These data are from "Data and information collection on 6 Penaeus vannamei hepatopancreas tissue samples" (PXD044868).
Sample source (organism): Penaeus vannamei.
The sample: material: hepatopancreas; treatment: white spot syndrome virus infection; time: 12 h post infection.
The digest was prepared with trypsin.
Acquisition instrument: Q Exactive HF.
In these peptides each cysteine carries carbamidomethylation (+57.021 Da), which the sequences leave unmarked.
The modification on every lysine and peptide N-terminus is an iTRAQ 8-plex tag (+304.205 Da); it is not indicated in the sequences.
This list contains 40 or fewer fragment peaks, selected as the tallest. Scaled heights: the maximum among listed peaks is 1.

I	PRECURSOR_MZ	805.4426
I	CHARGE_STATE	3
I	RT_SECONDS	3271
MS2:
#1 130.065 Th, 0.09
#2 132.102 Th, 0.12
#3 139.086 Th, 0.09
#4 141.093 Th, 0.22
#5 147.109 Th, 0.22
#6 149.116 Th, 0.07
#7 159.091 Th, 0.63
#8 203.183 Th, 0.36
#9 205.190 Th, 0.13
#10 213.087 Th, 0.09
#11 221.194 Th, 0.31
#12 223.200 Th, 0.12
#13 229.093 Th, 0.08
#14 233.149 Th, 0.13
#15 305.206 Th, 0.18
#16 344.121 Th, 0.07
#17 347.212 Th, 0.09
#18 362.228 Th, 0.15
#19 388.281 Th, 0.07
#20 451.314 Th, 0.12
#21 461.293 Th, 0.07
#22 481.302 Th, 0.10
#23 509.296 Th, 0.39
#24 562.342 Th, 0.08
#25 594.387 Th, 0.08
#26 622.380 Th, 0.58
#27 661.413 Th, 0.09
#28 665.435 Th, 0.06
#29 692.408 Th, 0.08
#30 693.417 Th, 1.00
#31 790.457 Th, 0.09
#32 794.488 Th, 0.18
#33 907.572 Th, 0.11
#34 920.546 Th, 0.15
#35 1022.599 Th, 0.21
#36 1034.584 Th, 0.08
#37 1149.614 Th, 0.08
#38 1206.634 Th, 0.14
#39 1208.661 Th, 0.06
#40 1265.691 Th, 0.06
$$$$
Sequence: GFLAINNDGWDLKETL [0.99]
PTMs: only the fixed ones
Calculated mass: 2413.3103 Da
Error: -1.8 ppm
Observed mass: 2413.306 Da
Annotated peaks: 132.102 y1 | 233.149 y2 | 794.488 y4 | 907.572 y5 | 1022.599 y6 | 1208.661 y7 | 1265.691 y8 | 362.228 b1 | 509.296 b2 | 622.380 b3 | 693.417 b4 | 920.546 b6 | 1034.584 b7 | 1149.614 b8 | 1206.634 b9 | 481.302 a2 | 594.387 a3 | 229.093 int(NN) | 661.413 int(DLK) | 790.457 int(DLKE) | 159.091 immonium W